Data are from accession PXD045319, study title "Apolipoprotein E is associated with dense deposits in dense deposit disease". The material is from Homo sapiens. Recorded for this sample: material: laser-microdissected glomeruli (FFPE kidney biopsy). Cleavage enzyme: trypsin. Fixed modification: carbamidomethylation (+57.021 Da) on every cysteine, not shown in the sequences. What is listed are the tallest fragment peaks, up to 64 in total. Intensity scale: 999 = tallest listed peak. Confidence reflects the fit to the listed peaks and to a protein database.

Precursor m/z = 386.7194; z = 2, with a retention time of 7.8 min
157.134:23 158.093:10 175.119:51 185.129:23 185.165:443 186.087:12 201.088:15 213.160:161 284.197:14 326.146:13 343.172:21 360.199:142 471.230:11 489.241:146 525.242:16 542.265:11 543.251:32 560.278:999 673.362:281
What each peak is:
- y5, 560.278
- a2, 185.165
- y6, 673.362
- b2, 213.160
- y4, 489.241
- y3, 360.199
- y1, 175.119
- y5-NH3, 543.251
- internal-LA-CO, 157.134
- internal-LA, 185.129
- y3-NH3, 343.172
- internal-AE, 201.088
- b3, 284.197
- internal-GQ, 186.087
- y4-H2O, 471.230
- y5-H2O, 542.265
- y1-NH3, 158.093
Ranking:
#1 VLAEGQR [0.99]
Calculated mass: 771.4239 Da
Precursor error: +0.4 ppm
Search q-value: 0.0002
Protein match: Protein kinase C-binding protein NELL1 (NELL1, Q92832)
Organism: Homo sapiens
Measured neutral mass: 771.424 Da
Residues whose order the peaks leave open: G5-Q6